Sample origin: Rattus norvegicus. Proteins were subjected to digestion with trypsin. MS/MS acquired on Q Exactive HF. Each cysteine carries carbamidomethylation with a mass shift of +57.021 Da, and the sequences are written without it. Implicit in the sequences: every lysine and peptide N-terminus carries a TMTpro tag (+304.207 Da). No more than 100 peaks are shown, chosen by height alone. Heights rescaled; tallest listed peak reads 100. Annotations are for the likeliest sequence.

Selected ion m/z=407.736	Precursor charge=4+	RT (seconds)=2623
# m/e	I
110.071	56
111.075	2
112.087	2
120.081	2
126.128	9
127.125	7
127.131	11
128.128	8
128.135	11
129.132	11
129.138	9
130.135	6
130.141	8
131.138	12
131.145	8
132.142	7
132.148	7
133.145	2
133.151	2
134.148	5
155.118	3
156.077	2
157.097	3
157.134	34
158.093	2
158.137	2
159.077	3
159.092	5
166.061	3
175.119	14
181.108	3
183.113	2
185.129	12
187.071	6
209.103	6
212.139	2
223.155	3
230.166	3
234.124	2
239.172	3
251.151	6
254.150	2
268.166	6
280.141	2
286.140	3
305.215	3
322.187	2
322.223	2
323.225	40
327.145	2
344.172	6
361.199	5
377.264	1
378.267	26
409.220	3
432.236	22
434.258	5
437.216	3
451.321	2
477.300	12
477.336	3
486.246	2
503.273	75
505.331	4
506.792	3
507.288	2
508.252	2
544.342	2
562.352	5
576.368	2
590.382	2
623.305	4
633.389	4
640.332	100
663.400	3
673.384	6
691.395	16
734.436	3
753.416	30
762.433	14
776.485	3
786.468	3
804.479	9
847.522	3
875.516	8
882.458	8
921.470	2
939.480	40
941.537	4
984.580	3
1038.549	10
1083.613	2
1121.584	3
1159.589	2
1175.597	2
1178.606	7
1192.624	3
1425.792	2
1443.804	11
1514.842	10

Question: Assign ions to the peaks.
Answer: 175.119: y1 +R | 361.199: y2 +W | 432.236: y3 +A | 503.273: y4 +A | 640.332: y5 +H | 753.416: y6 +L | 882.458: y7 +E | 939.480: y8 +G | 1038.549: y9 +V | 590.382: b3 +LAT | 875.516: b6 +VGE | 158.093: y1-NH3 | 344.172: y2-NH3 | 486.246: y4-NH3 | 623.305: y5-NH3 | 921.470: y8-H2O | 1121.584: y10-H2O | 1192.624: y11-H2O | 847.522: a6 | 157.097: int. VG | 159.077: int. GE-CO | 181.108: int. HA-CO | 187.071: int. GE | 209.103: int. HA | 223.155: int. LH-CO | 251.151: int. LH | 280.141: int. HAA | 286.140: int. VGE | 322.187: int. LHA | 437.216: int. GELH | 110.071: imm. H | 112.087: imm. R-NH3 | 159.092: imm. W | 305.215: whole tag | 126.128: tag reporter | 127.125: tag reporter | 127.131: tag reporter | 128.128: tag reporter | 128.135: tag reporter | 129.132: tag reporter | 129.138: tag reporter | 130.135: tag reporter | 130.141: tag reporter | 131.138: tag reporter | 131.145: tag reporter | 132.142: tag reporter | 132.148: tag reporter | 133.145: tag reporter | 133.151: tag reporter | 134.148: tag reporter | 111.075: imm. H 13C

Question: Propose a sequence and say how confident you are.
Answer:
1. LATVGELHAAWR 0.99

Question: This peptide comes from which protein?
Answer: Versican core protein (Fragments) (Vcan, Q9ERB4), residues 277 to 288.

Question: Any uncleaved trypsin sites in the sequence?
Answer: No, none.

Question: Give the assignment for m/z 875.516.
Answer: At m/z 875.516 the ion is b6, which denotes the first 6 residues (LATVGE), charge 1+.